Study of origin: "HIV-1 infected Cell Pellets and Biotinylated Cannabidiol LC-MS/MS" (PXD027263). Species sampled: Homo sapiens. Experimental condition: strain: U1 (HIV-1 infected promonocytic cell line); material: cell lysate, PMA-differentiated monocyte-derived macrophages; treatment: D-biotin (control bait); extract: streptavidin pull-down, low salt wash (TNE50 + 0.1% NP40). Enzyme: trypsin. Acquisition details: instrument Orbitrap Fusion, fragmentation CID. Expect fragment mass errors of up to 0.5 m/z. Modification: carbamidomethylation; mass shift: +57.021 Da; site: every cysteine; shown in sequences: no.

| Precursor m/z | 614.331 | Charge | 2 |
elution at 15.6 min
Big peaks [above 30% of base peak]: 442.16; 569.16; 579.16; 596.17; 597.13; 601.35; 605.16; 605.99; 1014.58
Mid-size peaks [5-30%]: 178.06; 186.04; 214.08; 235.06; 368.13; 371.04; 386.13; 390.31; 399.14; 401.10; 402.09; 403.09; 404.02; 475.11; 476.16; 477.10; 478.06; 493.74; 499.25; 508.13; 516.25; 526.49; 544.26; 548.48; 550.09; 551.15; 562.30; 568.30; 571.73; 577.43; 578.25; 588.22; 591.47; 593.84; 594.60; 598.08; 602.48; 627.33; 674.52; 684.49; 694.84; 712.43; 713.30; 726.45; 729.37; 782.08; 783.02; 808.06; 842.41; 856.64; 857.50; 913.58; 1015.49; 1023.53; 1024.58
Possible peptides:
* NVTAIQGPGGKW [0.99]
Mods: none | Elemental formula: C55H86N16O16 | Share of listed intensity explained: 30% | Bond coverage: 8 of 11 | Taxon: Homo sapiens | Measured neutral mass: 1226.647 Da
Ion assignments: {"605.16": "precursor-H2O^2", "601.35": "y6", "1014.58": "y10", "1015.49": "y10 M+1", "1023.53": "b11", "499.25": "b5", "602.48": "y6 M+1", "712.43": "y7-NH3", "1024.58": "b11 M+1", "842.41": "y8", "214.08": "b2", "729.37": "y7", "386.13": "b4", "627.33": "b6", "544.26": "y5", "186.04": "a2", "913.58": "y9", "368.13": "b4-H2O", "390.31": "y3", "684.49": "b7", "548.48": "y11-H2O^2"}